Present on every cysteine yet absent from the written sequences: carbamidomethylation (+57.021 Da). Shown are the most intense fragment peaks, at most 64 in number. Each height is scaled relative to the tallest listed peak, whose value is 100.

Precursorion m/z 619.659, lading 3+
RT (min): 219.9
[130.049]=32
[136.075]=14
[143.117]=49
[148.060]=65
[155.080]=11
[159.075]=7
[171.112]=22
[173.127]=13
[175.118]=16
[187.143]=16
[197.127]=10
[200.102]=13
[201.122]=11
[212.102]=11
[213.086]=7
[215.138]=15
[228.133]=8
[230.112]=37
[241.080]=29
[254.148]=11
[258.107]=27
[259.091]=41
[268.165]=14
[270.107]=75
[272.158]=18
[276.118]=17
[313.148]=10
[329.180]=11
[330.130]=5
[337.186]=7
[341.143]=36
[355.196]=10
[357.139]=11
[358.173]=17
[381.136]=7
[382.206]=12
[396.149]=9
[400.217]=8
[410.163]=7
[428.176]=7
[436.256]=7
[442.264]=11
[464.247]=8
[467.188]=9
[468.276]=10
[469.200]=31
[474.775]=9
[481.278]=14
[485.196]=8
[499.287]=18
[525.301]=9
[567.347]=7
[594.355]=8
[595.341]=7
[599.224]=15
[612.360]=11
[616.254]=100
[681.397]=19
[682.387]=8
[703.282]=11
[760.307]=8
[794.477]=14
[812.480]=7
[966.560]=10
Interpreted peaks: y1 (148.060), y2 (276.118), y6 (616.254), y7 (703.282), y8 (760.307), b2 (171.112), b3 (272.158), b4 (400.217), b5 (499.287), b6 (612.360), b8 (812.480), y1-H2O (130.049), y2-H2O (258.107), y2-NH3 (259.091), y3-NH3 (330.130), y6-NH3 (599.224), b3-H2O (254.148), b4-H2O (382.206), b5-H2O (481.278), b6-H2O (594.355), b6-NH3 (595.341), b7-H2O (681.397), b8-H2O (794.477), b10-H2O (966.560), a2 (143.117), internal PG (155.080), internal LS-CO (173.127), internal LT-CO (187.143), internal LT-H2O (197.127), internal AQ (200.102), internal LS (201.122), internal TQ-H2O (212.102), internal LT (215.138), internal QV (228.133), internal TQ (230.112), internal PGD (270.107), internal TQV (329.180), internal PGDA (341.143), internal LGSP (355.196), internal SPGD (357.139), internal LTQV (442.264), internal PGDAQ (469.200)
Matches:
- GLTQVLSLATLGSPGDAQE (near certain)
Calculated monoisotopic mass: 1855.9527 Da | Matched intensity: 80% | Bonds covered: 11 of 18 | Order not fixed by the main ion series: G1-L2, S7-L8, A9-L11, P14-A17

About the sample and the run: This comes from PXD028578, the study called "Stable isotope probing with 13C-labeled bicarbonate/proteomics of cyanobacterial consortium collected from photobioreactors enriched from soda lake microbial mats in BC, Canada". The origin of the sample is Phormidium sp. OSCR. Sample details: material: cell pellet; treatment: 13C-bicarbonate (2% 13C); setting: stirred photobioreactor, 16:8 h light:dark. Digestion enzyme: trypsin. Spectra were recorded on Q Exactive using HCD fragmentation.